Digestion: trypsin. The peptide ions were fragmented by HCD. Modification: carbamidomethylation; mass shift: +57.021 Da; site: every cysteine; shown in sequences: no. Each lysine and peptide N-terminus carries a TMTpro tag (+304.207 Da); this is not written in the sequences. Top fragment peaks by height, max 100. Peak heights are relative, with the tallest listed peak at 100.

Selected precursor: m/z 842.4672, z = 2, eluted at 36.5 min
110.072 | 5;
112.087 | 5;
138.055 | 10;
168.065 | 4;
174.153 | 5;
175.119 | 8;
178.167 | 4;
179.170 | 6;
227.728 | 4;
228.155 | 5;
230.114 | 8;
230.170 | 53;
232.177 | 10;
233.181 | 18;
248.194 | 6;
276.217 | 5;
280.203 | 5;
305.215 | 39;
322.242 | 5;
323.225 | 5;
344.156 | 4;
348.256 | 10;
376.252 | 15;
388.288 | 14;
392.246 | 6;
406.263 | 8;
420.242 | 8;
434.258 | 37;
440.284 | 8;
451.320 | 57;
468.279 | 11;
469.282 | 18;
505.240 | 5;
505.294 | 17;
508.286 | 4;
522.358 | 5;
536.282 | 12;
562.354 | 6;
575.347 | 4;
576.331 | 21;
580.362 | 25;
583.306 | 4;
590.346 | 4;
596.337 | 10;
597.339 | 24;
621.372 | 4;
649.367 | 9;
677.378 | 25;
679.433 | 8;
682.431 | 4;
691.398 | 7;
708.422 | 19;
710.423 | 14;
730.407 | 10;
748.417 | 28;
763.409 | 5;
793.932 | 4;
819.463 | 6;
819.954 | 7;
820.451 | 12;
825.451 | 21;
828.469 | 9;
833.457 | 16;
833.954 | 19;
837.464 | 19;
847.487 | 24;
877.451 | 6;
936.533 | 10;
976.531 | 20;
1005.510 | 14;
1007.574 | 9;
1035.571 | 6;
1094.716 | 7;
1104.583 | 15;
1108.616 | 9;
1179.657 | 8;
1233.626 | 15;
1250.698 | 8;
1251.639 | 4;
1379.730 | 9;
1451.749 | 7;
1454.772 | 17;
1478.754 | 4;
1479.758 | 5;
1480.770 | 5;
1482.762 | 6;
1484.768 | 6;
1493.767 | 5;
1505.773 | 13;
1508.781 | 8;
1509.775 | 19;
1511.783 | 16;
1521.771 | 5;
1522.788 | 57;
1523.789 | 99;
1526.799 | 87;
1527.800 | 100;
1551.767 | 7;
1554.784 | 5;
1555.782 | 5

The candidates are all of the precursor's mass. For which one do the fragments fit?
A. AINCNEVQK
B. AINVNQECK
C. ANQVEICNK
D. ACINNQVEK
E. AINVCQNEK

ACINNQVEK, option D.

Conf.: fairly confident
Marked peaks: [(305.22, "whole tag"), (348.26, "a1"), (376.25, "b1"), (451.32, "y1"), (508.29, "a2"), (536.28, "b2"), (562.35, "y2-H2O"), (580.36, "y2"), (621.37, "a3"), (649.37, "b3"), (679.43, "y3"), (763.41, "b4"), (833.95, "precursor-NH3 2+"), (877.45, "b5"), (1005.51, "b6"), (1035.57, "y6"), (1104.58, "b7"), (1233.63, "b8")]
Probably mixed in: EAATAVEQEK, 2+, precursor 842.47. Ions: b2 505.29, b3 576.33, b4 677.38, y3 708.42, b5 748.42, y4 837.46, b6 847.49, y5 936.53, b7 976.53, y6 1007.57, y7 1108.62, y8 1179.66, y9 1250.70